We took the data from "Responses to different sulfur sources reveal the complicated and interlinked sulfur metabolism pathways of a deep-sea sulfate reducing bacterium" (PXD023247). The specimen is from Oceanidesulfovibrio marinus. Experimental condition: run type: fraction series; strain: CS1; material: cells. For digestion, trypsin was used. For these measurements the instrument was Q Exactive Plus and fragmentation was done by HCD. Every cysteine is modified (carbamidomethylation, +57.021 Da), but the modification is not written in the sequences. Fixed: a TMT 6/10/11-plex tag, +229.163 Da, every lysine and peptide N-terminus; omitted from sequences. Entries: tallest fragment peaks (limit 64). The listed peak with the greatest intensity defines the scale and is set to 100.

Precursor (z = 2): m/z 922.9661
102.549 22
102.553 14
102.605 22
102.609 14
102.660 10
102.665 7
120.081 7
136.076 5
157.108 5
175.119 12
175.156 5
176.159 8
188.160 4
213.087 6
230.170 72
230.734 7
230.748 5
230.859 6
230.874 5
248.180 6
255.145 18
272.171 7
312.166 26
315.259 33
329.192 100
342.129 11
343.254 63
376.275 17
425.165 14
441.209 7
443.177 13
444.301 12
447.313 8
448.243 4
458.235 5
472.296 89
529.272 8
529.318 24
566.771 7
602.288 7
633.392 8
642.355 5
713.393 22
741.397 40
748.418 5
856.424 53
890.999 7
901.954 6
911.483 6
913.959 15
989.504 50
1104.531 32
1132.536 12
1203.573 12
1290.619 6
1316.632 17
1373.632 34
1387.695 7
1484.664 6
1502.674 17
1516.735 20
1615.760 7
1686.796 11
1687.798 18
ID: LEGPDDFEALAEGPR
Assignment confidence: 0.99
Mods: only the fixed ones; Explained intensity: 72%; Neutral mass: 1843.918 Da; Residues whose order the peaks leave open: P4-D5, F7-E8
What each peak is: 120.08 = imm F, 157.11 = y1-H2O, 175.12 = y1, 213.09 = int. PD, 230.17 = tag ion, 255.15 = y2-NH3, 272.17 = y2, 312.17 = y3-NH3, 315.26 = a1, 329.19 = y3, 343.25 = b1, 441.21 = y4-NH3, 444.30 = a2, 458.24 = y4, 472.30 = b2, 529.27 = y5, 529.32 = b3, 642.36 = y6, 713.39 = y7, 741.40 = b5, 856.42 = b6, 913.96 = p-H2O 2+, 989.50 = y9, 1104.53 = y10, 1132.54 = b8, 1203.57 = b9, 1373.63 = y13, 1387.70 = b11, 1484.66 = y14-H2O, 1502.67 = y14, 1516.74 = b12